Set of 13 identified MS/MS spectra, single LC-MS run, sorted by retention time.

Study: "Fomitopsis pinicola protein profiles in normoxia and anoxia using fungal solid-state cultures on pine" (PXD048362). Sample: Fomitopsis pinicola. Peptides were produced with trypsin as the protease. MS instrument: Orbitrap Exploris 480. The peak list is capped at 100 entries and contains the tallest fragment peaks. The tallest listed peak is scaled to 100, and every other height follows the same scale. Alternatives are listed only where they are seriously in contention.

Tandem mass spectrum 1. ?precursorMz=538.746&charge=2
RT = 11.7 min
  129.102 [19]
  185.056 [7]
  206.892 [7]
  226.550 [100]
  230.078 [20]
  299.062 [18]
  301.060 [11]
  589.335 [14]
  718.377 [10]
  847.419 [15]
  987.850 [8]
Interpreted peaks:
m/z 129.102: y1-H2O
m/z 230.078: b2
m/z 589.335: y5
m/z 718.377: y6
m/z 847.419: y7
Plausible peptides:
* NDEENAKEK (strong, 90%)
Neutral mass: 1075.477 Da

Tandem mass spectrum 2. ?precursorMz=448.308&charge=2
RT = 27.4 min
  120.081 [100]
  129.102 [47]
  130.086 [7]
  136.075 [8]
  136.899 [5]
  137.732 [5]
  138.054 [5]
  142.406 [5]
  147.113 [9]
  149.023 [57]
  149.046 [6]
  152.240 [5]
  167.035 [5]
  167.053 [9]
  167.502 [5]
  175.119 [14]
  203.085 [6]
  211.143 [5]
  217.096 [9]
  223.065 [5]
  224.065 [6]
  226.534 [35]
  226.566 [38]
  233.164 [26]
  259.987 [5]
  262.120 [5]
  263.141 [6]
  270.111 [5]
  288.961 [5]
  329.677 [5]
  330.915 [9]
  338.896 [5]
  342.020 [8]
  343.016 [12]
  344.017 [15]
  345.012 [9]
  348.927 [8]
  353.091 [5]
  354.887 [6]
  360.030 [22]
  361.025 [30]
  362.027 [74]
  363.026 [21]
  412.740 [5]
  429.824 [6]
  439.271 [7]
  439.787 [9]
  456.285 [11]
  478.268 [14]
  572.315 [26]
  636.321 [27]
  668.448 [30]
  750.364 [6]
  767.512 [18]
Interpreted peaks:
m/z 175.119: y1
m/z 211.143: b2-NH3
m/z 439.271: y4-NH3
m/z 439.787: parent-NH3^2
m/z 456.285: y4
m/z 668.448: y6
m/z 767.512: y7
Plausible peptides:
* KVVLPIAR (strong, 90%)
Source protein: AB hydrolase-1 domain-containing protein (FOMPIDRAFT_93907, S8EWU6)
Protein positions: 49-56
Neutral mass: 894.601 Da

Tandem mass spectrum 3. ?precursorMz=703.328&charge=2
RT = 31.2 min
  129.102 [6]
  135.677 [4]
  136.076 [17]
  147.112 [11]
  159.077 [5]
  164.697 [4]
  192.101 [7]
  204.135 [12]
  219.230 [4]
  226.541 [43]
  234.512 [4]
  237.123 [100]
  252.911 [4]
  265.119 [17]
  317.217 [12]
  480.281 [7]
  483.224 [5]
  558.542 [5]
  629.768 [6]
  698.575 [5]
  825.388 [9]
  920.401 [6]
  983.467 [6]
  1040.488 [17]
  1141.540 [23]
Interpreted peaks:
m/z 129.102: y1-H2O
m/z 136.076: imm Y
m/z 147.112: y1
m/z 159.077: int. TG
m/z 204.135: y2
m/z 237.123: a2
m/z 265.119: b2
m/z 317.217: y3
m/z 480.281: y4
m/z 483.224: y9-H2O^2
m/z 825.388: y7
m/z 983.467: y9
m/z 1040.488: y10
m/z 1141.540: y11
Plausible peptides:
* TYTGGTSEEYLGK (very strong, 99%)
Neutral mass: 1404.641 Da

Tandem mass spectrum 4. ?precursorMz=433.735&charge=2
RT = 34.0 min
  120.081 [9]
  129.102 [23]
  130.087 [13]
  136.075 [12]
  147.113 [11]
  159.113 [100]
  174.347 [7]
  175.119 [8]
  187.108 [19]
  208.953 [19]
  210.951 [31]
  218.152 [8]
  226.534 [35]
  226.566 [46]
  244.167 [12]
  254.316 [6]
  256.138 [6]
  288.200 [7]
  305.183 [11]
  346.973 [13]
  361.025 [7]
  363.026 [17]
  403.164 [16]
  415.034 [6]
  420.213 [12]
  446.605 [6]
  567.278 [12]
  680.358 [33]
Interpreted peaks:
m/z 120.081: imm F
m/z 129.102: y1-H2O
m/z 130.087: y1-NH3
m/z 147.113: y1
m/z 159.113: a2
m/z 187.108: b2
m/z 218.152: y2
m/z 305.183: y3
m/z 420.213: y4
m/z 567.278: y5
m/z 680.358: y6
Plausible peptides:
* SVLFDSAK (very strong, 99%)
Source protein: Xylose isomerase-like TIM barrel domain-containing protein (FOMPIDRAFT_1039998, S8EI03)
Protein positions: 120-127
Neutral mass: 865.455 Da

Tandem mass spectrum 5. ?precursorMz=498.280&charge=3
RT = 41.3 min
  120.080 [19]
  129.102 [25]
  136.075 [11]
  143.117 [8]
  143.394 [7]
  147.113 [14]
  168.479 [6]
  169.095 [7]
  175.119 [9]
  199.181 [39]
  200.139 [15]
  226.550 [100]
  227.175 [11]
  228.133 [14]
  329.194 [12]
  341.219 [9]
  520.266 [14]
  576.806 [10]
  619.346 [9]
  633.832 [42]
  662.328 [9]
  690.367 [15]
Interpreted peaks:
m/z 175.119: y1
m/z 199.181: a2
m/z 227.175: b2
m/z 329.194: y3
m/z 341.219: b3
m/z 520.266: y9^2
m/z 576.806: y10^2
m/z 633.832: y11^2
m/z 690.367: y12^2
Plausible peptides:
* LLNIVNPDREPGR (very strong, 99%)
Source protein: Phospho-2-dehydro-3-deoxyheptonate aldolase (FOMPIDRAFT_1036613, S8E8A3)
Protein positions: 342-354
Neutral mass: 1491.818 Da

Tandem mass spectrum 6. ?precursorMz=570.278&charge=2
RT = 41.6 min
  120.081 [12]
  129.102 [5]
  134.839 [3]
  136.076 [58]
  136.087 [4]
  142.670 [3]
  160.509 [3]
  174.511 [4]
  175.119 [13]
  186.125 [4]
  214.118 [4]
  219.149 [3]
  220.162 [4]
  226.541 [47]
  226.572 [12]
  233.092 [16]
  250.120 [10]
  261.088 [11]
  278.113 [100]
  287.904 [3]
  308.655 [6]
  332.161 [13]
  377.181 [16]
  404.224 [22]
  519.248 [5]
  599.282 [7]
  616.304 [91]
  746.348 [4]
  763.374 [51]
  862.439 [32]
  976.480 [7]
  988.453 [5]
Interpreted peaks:
m/z 120.081: imm F
m/z 136.076: imm Y
m/z 175.119: y1
m/z 186.125: int. NV-CO
m/z 214.118: int. NV
m/z 250.120: a2
m/z 261.088: b2-NH3
m/z 278.113: b2
m/z 308.655: y5^2
m/z 377.181: b3
m/z 404.224: y3
m/z 519.248: y4
m/z 599.282: y5-NH3
m/z 616.304: y5
m/z 746.348: y6-NH3
m/z 763.374: y6
m/z 862.439: y7
m/z 976.480: y8
Plausible peptides:
* YNVFPDQTR (very strong, 99%)
Source protein: Mannosyltransferase (FOMPIDRAFT_143114, S8EAA4)
Protein positions: 299-307
Neutral mass: 1138.541 Da

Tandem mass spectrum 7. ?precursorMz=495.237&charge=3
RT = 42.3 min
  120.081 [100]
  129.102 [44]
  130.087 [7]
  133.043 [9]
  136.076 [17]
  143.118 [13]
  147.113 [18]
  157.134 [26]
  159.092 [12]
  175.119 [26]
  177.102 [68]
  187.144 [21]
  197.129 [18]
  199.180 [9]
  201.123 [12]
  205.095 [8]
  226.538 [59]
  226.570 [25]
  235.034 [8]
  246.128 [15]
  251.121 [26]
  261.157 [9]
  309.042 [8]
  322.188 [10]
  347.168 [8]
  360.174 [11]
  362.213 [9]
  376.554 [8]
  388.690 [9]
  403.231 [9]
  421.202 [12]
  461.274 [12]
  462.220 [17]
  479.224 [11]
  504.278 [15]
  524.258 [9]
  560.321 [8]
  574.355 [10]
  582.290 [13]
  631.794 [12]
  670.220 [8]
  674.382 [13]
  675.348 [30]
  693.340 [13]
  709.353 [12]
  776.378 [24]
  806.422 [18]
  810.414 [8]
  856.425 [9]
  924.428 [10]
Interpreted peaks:
m/z 120.081: imm F
m/z 129.102: y1-H2O
m/z 130.087: y1-NH3
m/z 136.076: imm Y
m/z 147.113: y1
m/z 177.102: a2
m/z 205.095: b2
m/z 360.174: y6^2
m/z 388.690: y7^2
m/z 462.220: y8^2
m/z 582.290: y5
m/z 631.794: y11-NH3^2
m/z 776.378: y7
Plausible peptides:
* GFQEVFGHGYNTK (very strong, 99%)
Source protein: Metal-dependent protein hydrolase (FOMPIDRAFT_1021967, S8EGS1)
Protein positions: 89-101
Neutral mass: 1482.689 Da

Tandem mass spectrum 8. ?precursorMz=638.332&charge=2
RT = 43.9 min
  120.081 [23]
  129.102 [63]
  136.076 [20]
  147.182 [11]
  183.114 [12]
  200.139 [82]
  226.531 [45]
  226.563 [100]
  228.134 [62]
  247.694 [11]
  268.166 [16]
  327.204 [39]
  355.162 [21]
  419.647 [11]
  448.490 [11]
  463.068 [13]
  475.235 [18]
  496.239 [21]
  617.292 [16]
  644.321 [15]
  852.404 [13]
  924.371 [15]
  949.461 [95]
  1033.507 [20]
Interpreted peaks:
m/z 129.102: y1-H2O
m/z 136.076: imm Y
m/z 200.139: a2
m/z 228.134: b2
m/z 327.204: b3
m/z 355.162: int. PGEA
m/z 475.235: y9^2
m/z 496.239: y4
m/z 617.292: int. PGEAVY
m/z 852.404: y8
m/z 949.461: y9
Plausible peptides:
* NLVPGEAVYGEK (strong, 90%)
Neutral mass: 1274.649 Da

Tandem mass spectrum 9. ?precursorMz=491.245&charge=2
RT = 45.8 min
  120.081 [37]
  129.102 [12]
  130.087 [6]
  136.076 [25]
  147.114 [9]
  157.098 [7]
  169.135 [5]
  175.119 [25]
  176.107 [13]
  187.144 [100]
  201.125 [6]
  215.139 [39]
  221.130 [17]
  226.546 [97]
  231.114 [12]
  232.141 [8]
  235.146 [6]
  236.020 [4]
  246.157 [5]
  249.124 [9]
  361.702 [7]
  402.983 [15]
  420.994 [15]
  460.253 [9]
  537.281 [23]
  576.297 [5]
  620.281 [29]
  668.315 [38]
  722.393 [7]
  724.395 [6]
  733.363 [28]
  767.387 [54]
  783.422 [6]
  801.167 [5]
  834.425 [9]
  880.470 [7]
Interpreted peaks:
m/z 120.081: imm F
m/z 175.119: y1
m/z 221.130: a2
m/z 231.114: b2-H2O
m/z 232.141: y2
m/z 249.124: b2
m/z 460.253: y4
m/z 620.281: y5
m/z 733.363: y6
m/z 834.425: y7
Plausible peptides:
* FTLC(cam)VEGR (very strong, 99%)
Source protein: PAS domain-containing protein (FOMPIDRAFT_1032339, S8DZE2)
Protein positions: 263-270
Neutral mass: 980.475 Da

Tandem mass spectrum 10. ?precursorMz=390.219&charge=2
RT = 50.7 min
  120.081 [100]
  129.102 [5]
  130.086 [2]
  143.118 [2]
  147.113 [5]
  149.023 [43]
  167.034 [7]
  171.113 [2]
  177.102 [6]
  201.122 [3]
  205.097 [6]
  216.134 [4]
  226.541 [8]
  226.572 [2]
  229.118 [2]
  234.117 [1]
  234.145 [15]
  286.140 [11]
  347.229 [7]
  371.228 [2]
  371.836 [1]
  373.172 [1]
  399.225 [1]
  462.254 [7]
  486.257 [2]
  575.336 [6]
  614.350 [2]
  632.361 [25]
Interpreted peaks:
m/z 120.081: imm F
m/z 129.102: y1-H2O
m/z 130.086: y1-NH3
m/z 143.118: int. GL-CO
m/z 147.113: y1
m/z 171.113: int. GL
m/z 177.102: a2
m/z 201.122: int. LS
m/z 205.097: b2
m/z 216.134: y2-H2O
m/z 229.118: int. LD
m/z 234.145: y2
m/z 286.140: int. GLD
m/z 347.229: y3
m/z 399.225: int. GLDL
m/z 462.254: y4
m/z 575.336: y5
m/z 614.350: y6-H2O
m/z 632.361: y6
Plausible peptides:
* FGLDLSK (very strong, 99%)
Neutral mass: 778.423 Da

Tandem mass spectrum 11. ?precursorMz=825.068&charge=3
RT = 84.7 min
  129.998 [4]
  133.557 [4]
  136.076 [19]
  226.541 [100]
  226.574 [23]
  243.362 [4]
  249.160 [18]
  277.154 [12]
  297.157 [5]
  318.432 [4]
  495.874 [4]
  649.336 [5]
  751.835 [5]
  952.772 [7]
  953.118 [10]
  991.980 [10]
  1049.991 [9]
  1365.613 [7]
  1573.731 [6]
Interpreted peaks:
m/z 136.076: imm Y
m/z 249.160: a2
m/z 277.154: b2
m/z 297.157: int. PAQ
m/z 649.336: y6
m/z 751.835: y13^2
m/z 991.980: y18^2
m/z 1365.613: y12
m/z 1573.731: y14
Plausible peptides:
* LYVDPAQLAHAENDTWANAFAR (strong, 90%)
Source protein: Proline iminopeptidase (FOMPIDRAFT_1021343, S8EK55)
Protein positions: 217-238
Neutral mass: 2472.182 Da

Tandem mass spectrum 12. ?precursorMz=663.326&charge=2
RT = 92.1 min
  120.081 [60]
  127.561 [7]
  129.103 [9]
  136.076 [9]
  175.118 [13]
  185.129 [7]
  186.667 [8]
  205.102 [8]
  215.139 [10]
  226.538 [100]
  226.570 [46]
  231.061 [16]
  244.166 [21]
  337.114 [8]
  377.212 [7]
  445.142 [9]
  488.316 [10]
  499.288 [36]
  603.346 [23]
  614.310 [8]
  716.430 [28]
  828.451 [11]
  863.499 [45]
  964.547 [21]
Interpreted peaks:
m/z 120.081: imm F
m/z 175.118: y1
m/z 215.139: int. LT
m/z 231.061: b2
m/z 445.142: b4-H2O
m/z 488.316: y4
m/z 603.346: y5
m/z 716.430: y6
m/z 863.499: y7
m/z 964.547: y8
Plausible peptides:
* DDMTFLDLTVR (very strong, 99%)
Neutral mass: 1324.637 Da

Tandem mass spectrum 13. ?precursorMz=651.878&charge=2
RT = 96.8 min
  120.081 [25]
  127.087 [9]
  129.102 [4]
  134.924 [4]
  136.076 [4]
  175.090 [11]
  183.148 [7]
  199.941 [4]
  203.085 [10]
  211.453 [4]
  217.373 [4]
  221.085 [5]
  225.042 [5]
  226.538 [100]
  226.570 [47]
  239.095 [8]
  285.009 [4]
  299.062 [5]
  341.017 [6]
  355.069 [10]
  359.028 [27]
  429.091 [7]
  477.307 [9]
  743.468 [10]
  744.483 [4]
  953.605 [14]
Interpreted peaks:
m/z 120.081: imm F
m/z 129.102: y1-H2O
m/z 175.090: a2
m/z 203.085: b2
m/z 477.307: y9^2
m/z 743.468: y7
m/z 953.605: y9
Plausible peptides:
* AMFPLALEVLAK (strong, 90%)
Source protein: Uncharacterized protein (FOMPIDRAFT_1164416, S8FLH8)
Protein positions: 379-390
Neutral mass: 1301.741 Da